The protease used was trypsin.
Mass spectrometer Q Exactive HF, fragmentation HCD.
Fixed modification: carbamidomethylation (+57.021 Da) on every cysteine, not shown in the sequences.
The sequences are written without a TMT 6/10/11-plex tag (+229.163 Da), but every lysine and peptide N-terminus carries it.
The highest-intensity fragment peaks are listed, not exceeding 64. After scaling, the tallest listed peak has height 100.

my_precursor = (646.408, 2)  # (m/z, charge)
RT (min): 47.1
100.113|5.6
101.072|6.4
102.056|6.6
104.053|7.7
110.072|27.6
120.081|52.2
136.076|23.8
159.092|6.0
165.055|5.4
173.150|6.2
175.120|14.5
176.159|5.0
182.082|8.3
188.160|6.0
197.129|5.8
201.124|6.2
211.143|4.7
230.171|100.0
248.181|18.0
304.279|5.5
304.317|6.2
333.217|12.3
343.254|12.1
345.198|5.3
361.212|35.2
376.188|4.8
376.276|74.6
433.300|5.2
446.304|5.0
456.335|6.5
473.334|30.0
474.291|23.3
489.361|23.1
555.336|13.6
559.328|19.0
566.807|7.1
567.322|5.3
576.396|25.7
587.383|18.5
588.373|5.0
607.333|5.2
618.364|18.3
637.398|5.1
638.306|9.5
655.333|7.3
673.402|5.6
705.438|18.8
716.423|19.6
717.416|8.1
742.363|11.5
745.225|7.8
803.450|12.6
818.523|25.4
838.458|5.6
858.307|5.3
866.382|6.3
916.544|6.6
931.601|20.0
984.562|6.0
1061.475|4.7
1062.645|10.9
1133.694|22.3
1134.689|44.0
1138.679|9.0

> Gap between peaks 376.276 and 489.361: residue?
The gap comes to 113.085. The residue that fits is leucine or isoleucine (L/I), residue mass 113.084.

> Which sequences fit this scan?
#1 MLLESLK	99%

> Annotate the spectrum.
immonium E: 102.056
immonium M: 104.053
intact tag: 230.171
a1+: 333.217
b1+: 361.212
y1+: 376.276
a2+: 446.304
b2+: 474.291
y2+: 489.361
y3+: 576.396
b3+: 587.383
precursor-H2O++: 637.398
y4+: 705.438
b4+: 716.423
b5+: 803.450
y5+: 818.523
b6+: 916.544
y6+: 931.601

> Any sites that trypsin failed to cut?
None.

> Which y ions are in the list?
y1, y2, y3, y4, y5 and y6.